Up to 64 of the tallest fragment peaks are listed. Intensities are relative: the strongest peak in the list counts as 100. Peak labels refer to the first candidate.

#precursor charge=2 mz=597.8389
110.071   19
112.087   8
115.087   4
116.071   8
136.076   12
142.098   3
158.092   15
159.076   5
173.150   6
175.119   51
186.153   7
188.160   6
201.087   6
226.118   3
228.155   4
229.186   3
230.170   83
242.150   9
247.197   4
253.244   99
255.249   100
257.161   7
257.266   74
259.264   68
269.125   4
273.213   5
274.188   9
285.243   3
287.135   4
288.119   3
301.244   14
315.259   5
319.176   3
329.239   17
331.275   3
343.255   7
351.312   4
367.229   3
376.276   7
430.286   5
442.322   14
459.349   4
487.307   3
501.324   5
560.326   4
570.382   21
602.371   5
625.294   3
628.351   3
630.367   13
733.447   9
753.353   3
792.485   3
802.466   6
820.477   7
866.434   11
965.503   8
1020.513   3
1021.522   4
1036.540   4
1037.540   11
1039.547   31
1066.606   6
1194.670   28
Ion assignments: 112.087: immonium R-NH3, 136.076: immonium Y, 158.092: y1-NH3, 175.119: y1, 230.170: whole tag, 287.135: y2-NH3, 288.119: internal SAE, 301.244: a1, 329.239: b1, 442.322: b2, 570.382: b3, 625.294: y5, 733.447: b4, 753.353: y6, 792.485: a5, 802.466: b5-H2O, 820.477: b5, 866.434: y7, 1194.670: parent
Proposed peptides:
1. [TMT6plex]-VLQYSAER	almost certain
Molecular formula: C50[13C]4H88N13[15N]O16
Calculated monoisotopic mass: 1193.6607 Da
Mass error: +2.1 ppm
Share of listed intensity explained: 34%
Bonds covered: 6 of 7
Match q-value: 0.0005
Measured neutral mass: 1193.663 Da
Peptide ends: one end was not made by the enzyme

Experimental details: Source species: Lathyrus oleraceus subsp. oleraceus. Sample details: material: seed protein isolate. Peptides were generated by digestion with trypsin. Spectra from Q Exactive.